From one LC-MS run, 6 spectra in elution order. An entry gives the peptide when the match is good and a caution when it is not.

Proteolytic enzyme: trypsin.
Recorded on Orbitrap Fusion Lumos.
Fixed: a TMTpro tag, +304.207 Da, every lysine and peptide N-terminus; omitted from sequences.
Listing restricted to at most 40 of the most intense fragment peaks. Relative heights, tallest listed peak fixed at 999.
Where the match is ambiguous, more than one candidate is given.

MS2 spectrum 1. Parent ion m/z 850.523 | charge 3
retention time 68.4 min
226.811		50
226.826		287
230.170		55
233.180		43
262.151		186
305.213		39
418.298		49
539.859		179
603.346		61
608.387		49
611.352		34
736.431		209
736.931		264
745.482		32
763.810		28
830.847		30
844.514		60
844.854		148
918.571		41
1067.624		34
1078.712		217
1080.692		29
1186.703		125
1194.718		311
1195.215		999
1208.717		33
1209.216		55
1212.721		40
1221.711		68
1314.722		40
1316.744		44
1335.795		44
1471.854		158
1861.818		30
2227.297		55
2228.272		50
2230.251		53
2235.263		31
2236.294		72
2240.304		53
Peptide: LKLDHLGKEVLESR
Reliability: 90%
Stretches of unproven order: K2-D4, G7-E9, V10-E12, S13-R14
Peak identities: [(262.151, "y2"), (305.213, "whole tag"), (418.298, "b1"), (539.859, "b4++"), (603.346, "y5"), (608.387, "b5++"), (736.431, "y10++"), (736.931, "y10++ iso1"), (844.514, "p-H2O+++"), (844.854, "p-NH3+++"), (1078.712, "b4"), (1221.711, "y8"), (1471.854, "y10")]

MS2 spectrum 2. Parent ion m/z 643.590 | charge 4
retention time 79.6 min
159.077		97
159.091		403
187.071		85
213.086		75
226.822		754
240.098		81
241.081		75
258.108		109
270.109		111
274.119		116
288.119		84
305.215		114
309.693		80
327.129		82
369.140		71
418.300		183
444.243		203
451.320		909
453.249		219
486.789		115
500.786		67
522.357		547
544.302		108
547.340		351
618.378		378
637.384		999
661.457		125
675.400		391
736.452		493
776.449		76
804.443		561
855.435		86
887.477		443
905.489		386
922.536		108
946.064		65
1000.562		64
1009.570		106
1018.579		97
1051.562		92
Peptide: LEAGETLSAEEQSWVDAK
Reliability: 95%
Stretches of unproven order: S8-Q12
Peak identities: [(159.077, "SA internal"), (159.091, "immonium W"), (187.071, "GE internal"), (240.098, "EQ-H2O internal"), (258.108, "EQ internal"), (270.109, "GET-H2O internal"), (274.119, "SW internal"), (288.119, "GET internal"), (305.215, "whole tag"), (418.300, "b1"), (451.320, "y1"), (522.357, "y2"), (547.340, "b2"), (618.378, "b3"), (637.384, "y3"), (675.400, "b4"), (736.452, "y4"), (776.449, "a5"), (804.443, "b5"), (887.477, "b6-H2O"), (905.489, "b6"), (922.536, "y5"), (1000.562, "b7-H2O"), (1009.570, "y6"), (1018.579, "b7")]

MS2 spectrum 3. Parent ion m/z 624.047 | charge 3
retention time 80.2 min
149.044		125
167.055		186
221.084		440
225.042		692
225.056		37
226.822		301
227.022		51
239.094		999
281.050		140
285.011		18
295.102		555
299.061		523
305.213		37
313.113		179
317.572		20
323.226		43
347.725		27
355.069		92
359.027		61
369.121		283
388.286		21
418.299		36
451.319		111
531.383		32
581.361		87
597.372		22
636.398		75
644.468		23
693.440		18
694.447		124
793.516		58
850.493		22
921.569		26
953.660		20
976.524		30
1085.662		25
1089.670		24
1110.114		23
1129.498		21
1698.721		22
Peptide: LYIVQVDVGQK
Reliability: 90%
Stretches of unproven order: D7-V8, G9-Q10
Peak identities: [(305.213, "whole tag"), (418.299, "b1"), (451.319, "y1"), (581.361, "b2"), (636.398, "y3"), (694.447, "b3"), (793.516, "b4"), (850.493, "y5"), (921.569, "b5")]

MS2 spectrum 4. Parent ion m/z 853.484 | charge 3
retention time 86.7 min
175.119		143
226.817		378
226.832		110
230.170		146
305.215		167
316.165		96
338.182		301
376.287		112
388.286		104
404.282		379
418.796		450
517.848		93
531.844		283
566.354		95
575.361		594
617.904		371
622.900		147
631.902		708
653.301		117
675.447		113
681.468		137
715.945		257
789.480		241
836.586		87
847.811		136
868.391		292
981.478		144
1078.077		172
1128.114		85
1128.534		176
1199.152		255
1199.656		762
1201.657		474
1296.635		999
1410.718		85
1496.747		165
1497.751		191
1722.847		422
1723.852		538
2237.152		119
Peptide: VKPESLPAFISQWEYR
Reliability: 99%
Stretches of unproven order: P3-E4, P7-A8, S11-Q12, W13-E14
Peak identities: [(175.119, "y1"), (305.215, "whole tag"), (316.165, "PAF internal"), (338.182, "y2"), (376.287, "a1"), (404.282, "b1"), (418.796, "b2++"), (531.844, "b4++"), (566.354, "b5-H2O++"), (575.361, "b5++"), (622.900, "b6-H2O++"), (631.902, "b6++"), (653.301, "y4"), (715.945, "b8++"), (789.480, "b9++"), (836.586, "b2"), (847.811, "p-NH3+++"), (868.391, "y6"), (981.478, "y7"), (1078.077, "y15++"), (1296.635, "y10"), (1496.747, "y12"), (1497.751, "y12 iso1"), (1722.847, "y14"), (1723.852, "y14 iso1")]

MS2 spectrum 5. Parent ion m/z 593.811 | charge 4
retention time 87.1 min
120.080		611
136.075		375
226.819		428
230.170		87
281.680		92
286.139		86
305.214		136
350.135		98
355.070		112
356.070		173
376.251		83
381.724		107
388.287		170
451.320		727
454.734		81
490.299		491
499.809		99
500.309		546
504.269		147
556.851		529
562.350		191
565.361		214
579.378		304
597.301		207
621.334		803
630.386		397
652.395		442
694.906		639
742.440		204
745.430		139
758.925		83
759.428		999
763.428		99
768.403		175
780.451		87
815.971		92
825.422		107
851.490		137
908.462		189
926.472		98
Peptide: ANMFGTVADYFAQSNK
Reliability: 99%
Stretches of unproven order: V7-F11
Peak identities: [(120.080, "immonium F"), (136.075, "immonium Y"), (286.139, "VAD internal"), (305.214, "whole tag"), (350.135, "ADY internal"), (376.251, "b1"), (381.724, "y4-H2O++"), (451.320, "y1"), (490.299, "b2"), (565.361, "y2"), (621.334, "b3"), (652.395, "y3"), (763.428, "y4-NH3"), (768.403, "b4"), (780.451, "y4"), (825.422, "b5"), (851.490, "y5"), (908.462, "b6-H2O"), (926.472, "b6")]

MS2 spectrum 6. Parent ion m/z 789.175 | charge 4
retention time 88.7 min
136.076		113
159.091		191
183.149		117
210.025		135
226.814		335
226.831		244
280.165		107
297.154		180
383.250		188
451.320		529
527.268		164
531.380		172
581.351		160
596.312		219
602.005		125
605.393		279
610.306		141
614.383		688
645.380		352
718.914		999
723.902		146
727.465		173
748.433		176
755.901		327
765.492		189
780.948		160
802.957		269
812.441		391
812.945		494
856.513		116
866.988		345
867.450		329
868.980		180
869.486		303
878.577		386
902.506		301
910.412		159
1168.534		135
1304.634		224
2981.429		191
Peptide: VQQM[Oxidation]IHPGVEALLLPSPISVEMSAMR
Reliability: 60%
Close rivals: something else (40%)
Peak identities: [(755.901, "b11++"), (812.441, "b12++"), (812.945, "b12++ iso1"), (856.513, "b5-CH4SO"), (868.980, "b13++"), (869.486, "b13++ iso1"), (902.506, "b5-H2O"), (910.412, "y8"), (1304.634, "y12")]